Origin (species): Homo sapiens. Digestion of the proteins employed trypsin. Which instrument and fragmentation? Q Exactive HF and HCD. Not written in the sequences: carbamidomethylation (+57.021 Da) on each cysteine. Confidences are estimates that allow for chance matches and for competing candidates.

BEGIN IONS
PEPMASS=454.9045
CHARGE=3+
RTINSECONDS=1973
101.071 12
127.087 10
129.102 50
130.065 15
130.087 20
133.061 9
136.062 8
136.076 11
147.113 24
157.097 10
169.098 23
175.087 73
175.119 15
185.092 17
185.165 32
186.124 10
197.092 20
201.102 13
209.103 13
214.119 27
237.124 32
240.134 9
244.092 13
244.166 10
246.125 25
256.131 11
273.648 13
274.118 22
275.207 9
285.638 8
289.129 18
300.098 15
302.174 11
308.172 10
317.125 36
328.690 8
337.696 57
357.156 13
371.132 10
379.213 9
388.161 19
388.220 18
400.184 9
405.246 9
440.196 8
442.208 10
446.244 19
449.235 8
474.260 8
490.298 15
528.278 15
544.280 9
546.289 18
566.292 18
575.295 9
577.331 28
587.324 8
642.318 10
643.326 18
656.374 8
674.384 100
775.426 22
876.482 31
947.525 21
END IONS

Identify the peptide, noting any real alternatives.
{"VNW[Oxidation]ATTPSSQKK": "90%"}

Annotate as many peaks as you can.
| m/z | ion |
|---|---|
| 101.071 | Imm-Q |
| 129.102 | y(1)-H2O |
| 130.087 | y(1)-NH3 |
| 147.113 | y(1) |
| 186.124 | a(2) |
| 197.092 | b(2)-NH3 |
| 214.119 | b(2) |
| 275.207 | y(2) |
| 328.690 | y(6)-H2O^2+ |
| 337.696 | y(6)^2+ |
| 379.213 | y(7)-H2O^2+ |
| 388.161 | int NW[Oxidation]A |
| 388.220 | y(7)^2+ |
| 400.184 | int PSSQ |
| 449.235 | parent-NH3^3+ |
| 474.260 | y(9)^2+ |
| 490.298 | y(4) |
| 528.278 | int PSSQK |
| 566.292 | y(10)-H2O^2+ |
| 575.295 | y(10)^2+ |
| 577.331 | y(5) |
| 656.374 | y(6)-H2O |
| 674.384 | y(6) |
| 775.426 | y(7) |
| 876.482 | y(8) |
| 947.525 | y(9) |

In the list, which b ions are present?
b2.